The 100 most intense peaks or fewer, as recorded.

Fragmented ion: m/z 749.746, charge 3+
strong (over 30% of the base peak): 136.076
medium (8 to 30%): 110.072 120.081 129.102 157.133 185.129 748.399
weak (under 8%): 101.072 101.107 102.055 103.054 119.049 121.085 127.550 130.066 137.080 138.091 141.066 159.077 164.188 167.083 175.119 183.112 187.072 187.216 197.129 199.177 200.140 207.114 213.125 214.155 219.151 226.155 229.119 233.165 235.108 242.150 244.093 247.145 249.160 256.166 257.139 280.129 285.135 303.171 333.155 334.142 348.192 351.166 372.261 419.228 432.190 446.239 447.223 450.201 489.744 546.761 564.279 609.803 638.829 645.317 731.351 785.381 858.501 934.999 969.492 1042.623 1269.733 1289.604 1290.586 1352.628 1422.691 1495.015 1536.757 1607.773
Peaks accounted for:
immonium Q: 101.072
immonium E: 102.055
immonium H: 110.072
immonium F: 120.081
immonium F isotope: 121.085
y1: 175.119
a2: 257.139
b2: 285.135
b9++: 489.744
b10++: 546.761
b12++: 638.829
y7: 858.501
y9: 1042.623
y11: 1269.733
Peptide matches:
  HFSLLAGDHNLAIVTQLELR, probability 90%
Modified residues: none
Molecular formula: C101H163N29O29
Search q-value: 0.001
From protein: Fatty acid metabolism regulator protein (fadR, P94548)
Precursor neutral mass: 2246.216 Da
Residues the ladder does not order: H1-F2, S3-H9, V14-L19

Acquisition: Organism(s): Bacillus subtilis subsp. subtilis str. 168. Conditions of this sample: strain: 168. The enzyme used for digestion was trypsin. The peptides were measured on Q Exactive.